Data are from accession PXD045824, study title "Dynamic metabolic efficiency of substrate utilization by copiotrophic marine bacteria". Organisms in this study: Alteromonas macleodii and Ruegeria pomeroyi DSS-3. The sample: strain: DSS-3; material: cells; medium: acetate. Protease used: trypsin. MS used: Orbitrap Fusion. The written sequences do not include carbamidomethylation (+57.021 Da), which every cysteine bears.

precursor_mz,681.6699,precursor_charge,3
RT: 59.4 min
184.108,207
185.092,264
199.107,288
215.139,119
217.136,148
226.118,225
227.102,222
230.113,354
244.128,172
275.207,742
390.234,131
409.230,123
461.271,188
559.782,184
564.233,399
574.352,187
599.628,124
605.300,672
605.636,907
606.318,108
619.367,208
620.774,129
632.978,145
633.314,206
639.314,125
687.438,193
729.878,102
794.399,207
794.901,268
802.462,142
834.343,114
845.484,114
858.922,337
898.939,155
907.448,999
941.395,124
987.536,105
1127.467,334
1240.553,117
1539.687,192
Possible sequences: {"GATPEEDRANEADLLADKK": "99%"}
Modifications: none
Monoisotopic mass: 2041.9916 Da
Precursor mass error: -1.8 ppm
Explained intensity: 55%
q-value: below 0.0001
Protein match: Anthranilate synthase component 1 (trpE, Q5LRI2)
Location: 320-338
Observed mass: 2041.988 Da
Annotation:
184.108,207 = ?
185.092,264 = ?
199.107,288 = ?
215.139,119 = ?
217.136,148 = ?
226.118,225 = ?
227.102,222 = ?
230.113,354 = b3
244.128,172 = ?
275.207,742 = y2
390.234,131 = y3
409.230,123 = ?
461.271,188 = y4
559.782,184 = ?
564.233,399 = ?
574.352,187 = y5
599.628,124 = ?
605.300,672 = y16+++
605.636,907 = y16+++ 13C
606.318,108 = ?
619.367,208 = ?
620.774,129 = ?
632.978,145 = ?
633.314,206 = ?
639.314,125 = ?
687.438,193 = y6
729.878,102 = y13++
794.399,207 = y14++
794.901,268 = y14++ 13C
802.462,142 = y7
834.343,114 = ?
845.484,114 = ?
858.922,337 = y15++
898.939,155 = y16-NH3++
907.448,999 = y16++
941.395,124 = ?
987.536,105 = ?
1127.467,334 = ?
1240.553,117 = ?
1539.687,192 = ?